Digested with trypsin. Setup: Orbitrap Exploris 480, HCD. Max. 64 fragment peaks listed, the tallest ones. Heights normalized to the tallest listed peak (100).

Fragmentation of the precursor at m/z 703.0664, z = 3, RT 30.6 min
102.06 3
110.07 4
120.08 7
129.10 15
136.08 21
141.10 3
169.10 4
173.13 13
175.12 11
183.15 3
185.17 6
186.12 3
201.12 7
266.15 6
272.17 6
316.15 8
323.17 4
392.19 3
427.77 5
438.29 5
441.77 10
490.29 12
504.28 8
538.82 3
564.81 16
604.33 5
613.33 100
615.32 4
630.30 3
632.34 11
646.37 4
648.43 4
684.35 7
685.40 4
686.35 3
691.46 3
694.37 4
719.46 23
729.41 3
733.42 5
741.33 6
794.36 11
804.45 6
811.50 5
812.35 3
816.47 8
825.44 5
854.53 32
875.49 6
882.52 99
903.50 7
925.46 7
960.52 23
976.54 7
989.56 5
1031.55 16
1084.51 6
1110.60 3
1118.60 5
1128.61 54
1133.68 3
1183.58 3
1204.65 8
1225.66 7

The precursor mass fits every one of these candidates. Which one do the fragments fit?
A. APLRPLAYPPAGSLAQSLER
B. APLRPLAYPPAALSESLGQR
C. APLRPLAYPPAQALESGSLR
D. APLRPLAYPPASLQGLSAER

Answer A: APLRPLAYPPAGSLAQSLER. The matched b and y ions number 20 for A, 15 for B, 15 for C and 16 for D.

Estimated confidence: 99%
Peaks accounted for: y12^2 613.33, b8 882.52, y11 1128.61, a8 854.53, b7 719.46, y9 960.52, imm. Y 136.08, y11^2 564.81, y10 1031.55, SL-CO internal 173.13, b9^2 490.29, y5 632.34, y1 175.12, b8^2 441.77, y7 816.47, y4 504.28, y8 903.50, y12 1225.66, SL internal 201.12, PPA internal 266.15, b4 438.29, y12-H2O^2 604.33, b13^2 646.37, y5-NH3 615.32, b2 169.10, b6 648.43, PPAG internal 323.17, y6-NH3 686.35, b10^2 538.82, a2 141.10, imm. E 102.06, a7 691.46, y11-H2O 1110.60